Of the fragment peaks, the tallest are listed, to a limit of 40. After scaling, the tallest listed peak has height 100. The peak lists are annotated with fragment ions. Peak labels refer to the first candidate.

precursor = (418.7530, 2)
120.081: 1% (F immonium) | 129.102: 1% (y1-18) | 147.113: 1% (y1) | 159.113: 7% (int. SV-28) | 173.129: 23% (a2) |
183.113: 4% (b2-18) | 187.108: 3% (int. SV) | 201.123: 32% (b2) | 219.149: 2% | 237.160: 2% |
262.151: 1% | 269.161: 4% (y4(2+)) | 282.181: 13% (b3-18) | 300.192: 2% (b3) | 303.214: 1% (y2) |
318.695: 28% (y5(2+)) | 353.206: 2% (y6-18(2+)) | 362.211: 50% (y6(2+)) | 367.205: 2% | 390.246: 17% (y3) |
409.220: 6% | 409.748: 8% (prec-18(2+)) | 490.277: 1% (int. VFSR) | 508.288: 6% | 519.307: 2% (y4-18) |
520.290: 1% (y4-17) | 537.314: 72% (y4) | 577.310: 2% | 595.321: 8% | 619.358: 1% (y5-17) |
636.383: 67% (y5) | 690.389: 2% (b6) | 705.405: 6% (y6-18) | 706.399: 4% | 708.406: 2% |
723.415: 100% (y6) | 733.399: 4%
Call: ISVFSRK (prob. 0.99)
Mods: none
Molecular formula: C38H65N11O10
Theoretical neutral mass: 835.4916 Da
Precursor error: -0.2 ppm
Share of listed intensity explained: 92%
Bonds covered: 6 of 6
Residues whose order the peaks leave open: none

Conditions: Recorded for this sample: run type: standard. The technique used to fragment the peptides was HCD. Source: synthetic peptides.